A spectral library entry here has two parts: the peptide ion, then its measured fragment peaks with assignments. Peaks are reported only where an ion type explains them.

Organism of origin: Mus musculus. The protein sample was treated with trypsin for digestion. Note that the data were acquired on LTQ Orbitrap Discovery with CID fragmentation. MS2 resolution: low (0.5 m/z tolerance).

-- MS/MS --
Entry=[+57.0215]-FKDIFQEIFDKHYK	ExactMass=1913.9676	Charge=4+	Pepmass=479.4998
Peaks
288.41[11] (y4^2),310.09[7] (y2),447.30[15] (y3),452.43[19] (y10^3),540.52[65] (y8^2),561.33[13] (b4),571.22[37] (y13^3),604.54[100] (y9^2),
672.33[7] (y5-H2O),678.24[20] (y10^2)
Confidence: good

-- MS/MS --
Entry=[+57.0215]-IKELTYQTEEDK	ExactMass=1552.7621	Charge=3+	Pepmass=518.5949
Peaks
299.29[32] (b2),311.36[13] (y5^2),403.56[49] (b6^2),428.24[16] (b3),467.63[46] (b7^2),541.33[19] (b4),621.31[100] (y5),622.38[38] (y5 M+1),
628.26[12] (y10^2),642.43[26] (b5)
Confidence: good

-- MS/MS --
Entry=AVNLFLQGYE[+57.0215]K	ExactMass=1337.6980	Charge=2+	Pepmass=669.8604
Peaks
285.08[16] (b3),316.09[18] (y2-NH3),370.15[16] (a4),397.96[38] (b4),496.20[22] (y3),528.24[16] (b5-NH3 or y8^2),545.27[35] (b5),553.16[94] (y4),
584.87[40] (y9^2),681.14[58] (y5),786.19[64] (b7),794.30[100] (y6),843.25[20] (b8),941.39[83] (y7),1006.20[41] (b9),1054.37[28] (y8),
1168.57[26] (y9),1192.38[51] (b10)
Confidence: good

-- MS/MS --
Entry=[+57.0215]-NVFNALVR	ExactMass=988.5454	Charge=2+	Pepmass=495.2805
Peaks
172.12[3] (b1),175.22[2] (y1),243.15[16] (a2),271.17[29] (b2),418.30[1] (b3),486.58[8] (parent-H2O^2),572.44[4] (y5),719.49[100] (y6),
720.44[3] (y6 M+1)
Confidence: good